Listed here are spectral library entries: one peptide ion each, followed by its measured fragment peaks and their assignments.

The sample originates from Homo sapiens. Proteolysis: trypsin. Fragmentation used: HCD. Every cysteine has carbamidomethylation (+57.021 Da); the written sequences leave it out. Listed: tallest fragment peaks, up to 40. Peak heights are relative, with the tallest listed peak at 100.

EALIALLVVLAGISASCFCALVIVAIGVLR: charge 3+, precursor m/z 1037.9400
120.081, 64% [F immonium]
123.116, 12%
133.043, 19% [C(cam) immonium]
136.076, 46%
159.092, 18%
175.119, 22% [y_1]
239.095, 17%
306.146, 17%
314.173, 19% [b_3]
355.070, 19%
359.028, 15%
444.294, 59% [y_4]
480.290, 14% [b_5-H2O]
498.293, 27% [b_5]
510.362, 18%
557.379, 50% [y_5]
593.360, 14% [b_6-H2O]
611.377, 54% [b_6]
628.415, 56% [y_6]
629.405, 16%
696.459, 14%
710.442, 57%
724.464, 26% [b_7]
727.484, 80% [y_7]
809.513, 18%
823.529, 46% [b_8]
840.563, 100% [y_8]
922.596, 20% [b_9]
939.644, 93% [y_9]
1043.563, 14%
1052.721, 42% [y_10]
1123.762, 22% [y_11]
1283.774, 25% [y_12]
1430.835, 22%
1678.873, 19%
2662.010, 14%
ID confidence: 99%

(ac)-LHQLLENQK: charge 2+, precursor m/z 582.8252
101.070, 13% [Q immonium]
110.071, 34% [H immonium]
119.081, 16%
120.080, 17%
128.107, 25% [a_1]
129.102, 30% [y_1-H2O]
130.086, 14% [y_1-NH3]
136.075, 33%
147.113, 51% [y_1]
166.061, 25%
219.160, 39%
228.135, 17%
230.114, 12%
234.124, 25%
247.156, 62%
258.145, 24% [y_2-NH3]
265.166, 22% [a_2]
266.126, 12% [internal-HQ]
275.149, 45% [b_2-H2O]
293.161, 37% [b_2]
389.215, 19% [y_3]
403.209, 26% [b_3-H2O]
421.222, 24% [b_3]
496.767, 12% [y_8-NH3^2+]
505.274, 100% [y_8^2+]
516.298, 16% [b_4-H2O]
518.255, 24% [y_4]
526.285, 13%
534.311, 17% [b_4]
565.315, 14%
573.817, 81% [precursor-H2O^2+]
631.343, 25% [y_5]
713.404, 12%
744.426, 44% [y_6]
757.926, 14%
758.416, 18% [b_6-H2O]
776.447, 15%
855.451, 55% [y_7-NH3]
872.481, 100% [y_7]
1009.573, 16%
ID confidence: 90%